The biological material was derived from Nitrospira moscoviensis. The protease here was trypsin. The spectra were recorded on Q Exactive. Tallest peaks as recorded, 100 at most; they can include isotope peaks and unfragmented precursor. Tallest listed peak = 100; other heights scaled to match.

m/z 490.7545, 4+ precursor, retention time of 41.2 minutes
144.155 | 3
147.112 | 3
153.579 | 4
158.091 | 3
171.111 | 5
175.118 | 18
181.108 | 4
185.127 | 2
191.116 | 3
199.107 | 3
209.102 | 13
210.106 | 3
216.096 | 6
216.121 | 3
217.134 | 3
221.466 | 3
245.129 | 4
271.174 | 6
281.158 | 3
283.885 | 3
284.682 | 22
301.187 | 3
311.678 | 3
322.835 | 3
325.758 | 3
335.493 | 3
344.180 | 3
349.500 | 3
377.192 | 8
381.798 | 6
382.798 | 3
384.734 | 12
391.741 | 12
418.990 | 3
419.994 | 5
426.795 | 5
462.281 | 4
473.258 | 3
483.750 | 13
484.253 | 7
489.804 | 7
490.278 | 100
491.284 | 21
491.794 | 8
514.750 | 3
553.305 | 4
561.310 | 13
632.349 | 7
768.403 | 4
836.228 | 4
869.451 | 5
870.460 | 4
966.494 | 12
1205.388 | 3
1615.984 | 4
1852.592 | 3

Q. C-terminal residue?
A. It is arginine (R).

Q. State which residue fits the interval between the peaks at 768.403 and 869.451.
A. That is a gap of 101.048, so it matches threonine (T) (residue mass 101.048).

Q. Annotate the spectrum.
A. y_1 175.118; b_2 209.102; y_8^2 483.750; b_6 561.310; y_8 966.494; b_4 377.192; b_7 632.349; y_8^2 13C 484.253; internal TN 216.096; y_7 869.451; internal PT-CO 171.111; y_4 553.305; y_6 768.403; b_3^2 153.579; a_2 181.108; y_7 13C 870.460; internal PT 199.107; b_2 13C 210.106; b_6^2 281.158; y_1-NH3 158.091; y_8^3 322.835; internal AL 185.127

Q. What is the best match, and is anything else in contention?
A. HAPALAAFTNPTTNSYKR
Probability correct: 0.99
Other possibilities: none close

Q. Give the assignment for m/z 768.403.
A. m/z 768.403 is due to y_6, that is, the last 6 residues (TNSYKR), charge 1+.